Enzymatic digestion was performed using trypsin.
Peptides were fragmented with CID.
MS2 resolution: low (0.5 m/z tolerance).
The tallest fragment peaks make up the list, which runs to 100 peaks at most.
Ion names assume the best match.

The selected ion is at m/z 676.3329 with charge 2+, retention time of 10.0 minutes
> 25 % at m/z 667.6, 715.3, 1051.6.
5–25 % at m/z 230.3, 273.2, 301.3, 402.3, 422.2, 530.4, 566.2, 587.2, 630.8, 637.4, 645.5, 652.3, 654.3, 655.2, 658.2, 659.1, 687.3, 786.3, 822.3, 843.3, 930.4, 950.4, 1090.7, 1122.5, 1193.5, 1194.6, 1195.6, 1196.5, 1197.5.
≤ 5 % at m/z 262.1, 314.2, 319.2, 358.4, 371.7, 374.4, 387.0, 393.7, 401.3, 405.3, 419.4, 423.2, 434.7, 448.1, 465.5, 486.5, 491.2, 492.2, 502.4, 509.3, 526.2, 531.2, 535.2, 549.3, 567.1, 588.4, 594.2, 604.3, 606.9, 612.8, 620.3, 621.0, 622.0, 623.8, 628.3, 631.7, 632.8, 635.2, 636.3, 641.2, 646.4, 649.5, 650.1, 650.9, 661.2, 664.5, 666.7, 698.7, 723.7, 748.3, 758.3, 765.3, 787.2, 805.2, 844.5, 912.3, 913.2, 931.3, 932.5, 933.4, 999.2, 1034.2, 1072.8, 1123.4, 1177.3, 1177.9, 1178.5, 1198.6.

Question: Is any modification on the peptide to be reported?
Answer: Yes (a TMT 6/10/11-plex tag on the N-terminus and carbamidomethylation on C9).

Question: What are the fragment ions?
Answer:
422.2 y3 +C(cam)SR
509.3 y4 +S
566.2 y5 +G
637.4 y6 +A
765.3 y7 +Q
822.3 y8 +G
950.4 y9 +Q
1051.6 y10 +T
526.2 y10²⁺
301.3 b1 +(tmt)-A
402.3 b2 +T
530.4 b3 +Q
715.3 b5 +GQ
786.3 b6 +A
843.3 b7 +G
930.4 b8 +S
1090.7 b9 +C(cam)
549.3 y5-NH3
748.3 y7-NH3
933.4 y9-NH3
273.2 a1
502.4 a3
667.6 p-H2O²⁺
423.2 y3 isotope
531.2 b3 isotope
787.2 b6 isotope
844.5 b7 isotope
931.3 b8 isotope

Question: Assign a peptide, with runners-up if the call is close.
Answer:
1) (tmt)-ATQGQAGSC(cam)SR	0.99